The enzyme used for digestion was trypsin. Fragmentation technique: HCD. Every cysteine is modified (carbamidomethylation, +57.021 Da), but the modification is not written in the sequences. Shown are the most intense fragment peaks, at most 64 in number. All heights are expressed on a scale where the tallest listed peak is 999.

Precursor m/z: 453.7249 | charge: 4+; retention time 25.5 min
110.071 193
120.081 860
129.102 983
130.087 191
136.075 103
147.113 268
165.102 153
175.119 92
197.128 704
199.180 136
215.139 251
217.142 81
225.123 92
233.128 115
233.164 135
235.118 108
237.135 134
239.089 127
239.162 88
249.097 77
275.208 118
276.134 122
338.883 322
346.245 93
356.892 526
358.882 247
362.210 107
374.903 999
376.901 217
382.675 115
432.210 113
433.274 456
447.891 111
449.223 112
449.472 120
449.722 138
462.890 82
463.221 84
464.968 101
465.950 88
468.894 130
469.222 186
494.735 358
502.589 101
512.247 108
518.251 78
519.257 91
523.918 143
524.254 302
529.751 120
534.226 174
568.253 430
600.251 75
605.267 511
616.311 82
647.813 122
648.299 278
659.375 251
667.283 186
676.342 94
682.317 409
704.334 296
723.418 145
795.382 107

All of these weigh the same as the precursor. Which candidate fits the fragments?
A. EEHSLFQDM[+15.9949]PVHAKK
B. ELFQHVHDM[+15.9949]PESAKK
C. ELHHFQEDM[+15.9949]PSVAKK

Answer: B, ELFQHVHDM[+15.9949]PESAKK. Matched b and y fragment ions: 3 for A, 11 for B and 4 for C.

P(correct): 99%
Peak annotations: imm(H) (110.07); imm(F) (120.08); y1-H2O (129.10); y1-NH3 (130.09); y1 (147.11); a2 (215.14); y4 2+ (217.14); b2-H2O (225.12); y2 (275.21); y3 (346.25); a3 (362.21); y11 3+ (432.21); y4 (433.27); prec-H2O 4+ (449.22); prec-NH3 4+ (449.47); prec-NH3 4+ iso1 (449.72); b8-H2O 2+ (494.74); b4 (518.25); y13 3+ (523.92); y9 2+ (529.75); b9-H2O 2+ (568.25); y11 2+ (647.81); y6 (659.38)